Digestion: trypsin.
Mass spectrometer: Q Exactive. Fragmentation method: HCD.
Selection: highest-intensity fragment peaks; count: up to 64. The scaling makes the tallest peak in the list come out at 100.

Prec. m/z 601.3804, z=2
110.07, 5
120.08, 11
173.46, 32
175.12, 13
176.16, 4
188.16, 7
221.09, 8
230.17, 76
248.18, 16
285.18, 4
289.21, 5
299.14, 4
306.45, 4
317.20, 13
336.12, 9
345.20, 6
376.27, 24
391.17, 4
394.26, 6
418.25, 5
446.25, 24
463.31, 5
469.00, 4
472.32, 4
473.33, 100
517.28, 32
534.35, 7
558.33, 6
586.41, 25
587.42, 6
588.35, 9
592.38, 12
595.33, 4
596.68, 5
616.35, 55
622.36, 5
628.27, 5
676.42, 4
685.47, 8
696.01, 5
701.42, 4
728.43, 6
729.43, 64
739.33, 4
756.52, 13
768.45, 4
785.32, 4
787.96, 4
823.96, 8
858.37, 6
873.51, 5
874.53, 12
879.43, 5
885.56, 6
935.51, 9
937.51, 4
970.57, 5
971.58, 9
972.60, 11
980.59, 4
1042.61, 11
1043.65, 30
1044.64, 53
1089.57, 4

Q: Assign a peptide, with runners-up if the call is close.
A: (tmt)-SEAVLPK(tmt) (confidence 0.99)

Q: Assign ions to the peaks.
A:
230.17	tag ion
289.21	a1
317.20	b1
376.27	y1
418.25	a2
446.25	b2
473.33	y2
517.28	b3
586.41	y3
588.35	a4
592.38	prec-H2O++
616.35	b4
685.47	y4
729.43	b5
756.52	y5
885.56	y6

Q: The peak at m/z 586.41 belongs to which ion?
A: m/z 586.41 is y3: the last 3 residues (LPK), charge 1+.

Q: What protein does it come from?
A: Cysteine-rich repeat secretory protein 55 (CRRSP55, Q9LV60), residues 165 to 171; it is shared, with other genes numbering 3.

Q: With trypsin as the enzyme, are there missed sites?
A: No.

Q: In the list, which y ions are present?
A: y1, y2, y3, y4, y5 and y6.